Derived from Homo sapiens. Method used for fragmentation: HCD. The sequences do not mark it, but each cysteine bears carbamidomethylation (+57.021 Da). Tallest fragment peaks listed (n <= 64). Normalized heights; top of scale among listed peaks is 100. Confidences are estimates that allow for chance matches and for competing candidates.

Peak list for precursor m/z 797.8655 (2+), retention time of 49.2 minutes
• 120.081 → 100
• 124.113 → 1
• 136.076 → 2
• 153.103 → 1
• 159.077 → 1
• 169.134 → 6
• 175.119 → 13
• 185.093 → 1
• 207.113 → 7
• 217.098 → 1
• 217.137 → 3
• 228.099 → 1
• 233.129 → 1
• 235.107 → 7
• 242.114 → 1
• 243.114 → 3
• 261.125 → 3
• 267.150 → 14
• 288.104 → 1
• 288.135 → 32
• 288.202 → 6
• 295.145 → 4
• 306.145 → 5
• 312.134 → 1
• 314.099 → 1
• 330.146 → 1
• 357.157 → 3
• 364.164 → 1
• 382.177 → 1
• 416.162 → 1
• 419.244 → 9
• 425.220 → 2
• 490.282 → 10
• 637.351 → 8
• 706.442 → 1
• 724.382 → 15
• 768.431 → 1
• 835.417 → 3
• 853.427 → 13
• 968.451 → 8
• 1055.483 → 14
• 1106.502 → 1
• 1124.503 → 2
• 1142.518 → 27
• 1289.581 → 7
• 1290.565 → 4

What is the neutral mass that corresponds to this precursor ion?
The m/z less the proton mass (1.00728), all multiplied by 2, is 1593.716 Da.

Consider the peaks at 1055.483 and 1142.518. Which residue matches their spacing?
That is a gap of 87.035, so it matches serine (S) (residue mass 87.032).

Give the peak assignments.
175.119	y1 +R
288.202	y2 +I
419.244	y3 +M
490.282	y4 +A
637.351	y5 +F
724.382	y6 +S
853.427	y7 +E
968.451	y8 +D
1055.483	y9 +S
1142.518	y10 +S
1289.581	y11 +F
159.077	b2 +AS
306.145	b3 +F
835.417	y7-H2O
1124.503	y10-H2O
288.135	b3-H2O
207.113	int. SF-CO
217.098	int. SF-H2O
235.107	int. SF
267.150	int. FF-CO
295.145	int. FF
364.164	int. SFF-H2O
382.177	int. SFF
120.081	imm F

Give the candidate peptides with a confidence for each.
* ASFFSSDESFAMIR, 99%

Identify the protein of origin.
Succinyl-CoA:3-ketoacid coenzyme A transferase 1, mitochondrial (OXCT1, P55809), residues 377 to 390.

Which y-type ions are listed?
y1, y2, y3, y4, y5, y6, y7, y8, y9, y10 and y11.